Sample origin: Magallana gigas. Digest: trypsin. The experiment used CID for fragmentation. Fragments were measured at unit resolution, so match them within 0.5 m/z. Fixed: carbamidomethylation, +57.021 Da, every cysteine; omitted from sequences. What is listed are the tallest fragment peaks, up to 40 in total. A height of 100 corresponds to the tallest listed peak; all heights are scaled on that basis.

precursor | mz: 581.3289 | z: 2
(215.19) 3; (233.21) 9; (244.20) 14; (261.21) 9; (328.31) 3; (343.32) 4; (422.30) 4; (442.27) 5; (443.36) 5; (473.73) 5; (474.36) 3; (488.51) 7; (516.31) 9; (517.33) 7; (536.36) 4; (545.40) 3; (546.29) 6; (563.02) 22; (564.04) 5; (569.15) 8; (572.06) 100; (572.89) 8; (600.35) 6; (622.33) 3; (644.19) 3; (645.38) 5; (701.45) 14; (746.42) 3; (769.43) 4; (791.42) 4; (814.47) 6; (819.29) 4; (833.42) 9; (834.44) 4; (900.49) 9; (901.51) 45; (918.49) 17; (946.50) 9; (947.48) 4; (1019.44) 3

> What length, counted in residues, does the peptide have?
The peptide is 11 residues long.

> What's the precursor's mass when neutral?
The m/z less the proton mass (1.00728), all multiplied by 2, is 1160.643 Da.

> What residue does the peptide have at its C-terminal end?
It is lysine (K).

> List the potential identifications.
{"FLSLTDAAVPK": 0.99}

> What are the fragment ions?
[(233.21, "a2"), (244.20, "y2"), (261.21, "b2"), (343.32, "y3"), (572.06, "precursor-H2O++"), (600.35, "y6"), (701.45, "y7"), (791.42, "a8"), (814.47, "y8"), (819.29, "b8"), (900.49, "b9-H2O"), (901.51, "y9"), (918.49, "b9")]

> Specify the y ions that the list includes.
y2, y3, y6, y7, y8 and y9.